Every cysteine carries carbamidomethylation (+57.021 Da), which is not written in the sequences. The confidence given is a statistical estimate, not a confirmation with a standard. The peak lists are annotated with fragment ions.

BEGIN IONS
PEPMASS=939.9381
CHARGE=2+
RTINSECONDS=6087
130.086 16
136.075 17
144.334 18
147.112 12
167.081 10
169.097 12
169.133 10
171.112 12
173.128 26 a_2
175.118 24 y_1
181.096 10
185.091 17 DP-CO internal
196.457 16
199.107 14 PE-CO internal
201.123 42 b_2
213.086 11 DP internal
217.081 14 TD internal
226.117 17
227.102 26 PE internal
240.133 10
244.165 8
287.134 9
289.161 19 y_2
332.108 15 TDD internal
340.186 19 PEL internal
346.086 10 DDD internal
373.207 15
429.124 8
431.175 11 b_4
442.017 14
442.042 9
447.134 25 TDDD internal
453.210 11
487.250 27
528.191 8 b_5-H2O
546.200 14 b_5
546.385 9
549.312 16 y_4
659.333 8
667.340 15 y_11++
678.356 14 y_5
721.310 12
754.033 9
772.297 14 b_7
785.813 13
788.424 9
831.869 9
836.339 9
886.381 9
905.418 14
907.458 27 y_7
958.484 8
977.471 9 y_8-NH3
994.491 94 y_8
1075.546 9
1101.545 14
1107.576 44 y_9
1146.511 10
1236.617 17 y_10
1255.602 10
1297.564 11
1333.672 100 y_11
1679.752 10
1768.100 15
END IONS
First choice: VTDDDPELSTQELFNR (confidence 0.99)
Mods: none
Formula: C79H123N21O32
Monoisotopic mass: 1877.8643 Da
Mass error: -1.4 ppm
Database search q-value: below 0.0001
Protein match: Cytidine and dCMP deaminase domain-containing protein 1 (cdadc1, A0A671VBP5)

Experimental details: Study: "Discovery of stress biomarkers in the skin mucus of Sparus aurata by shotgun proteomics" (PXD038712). The biological material was derived from Sparus aurata. The sample: material: skin mucus; treatment: hypoxia. Proteins were digested with trypsin. For these measurements the instrument was Q Exactive.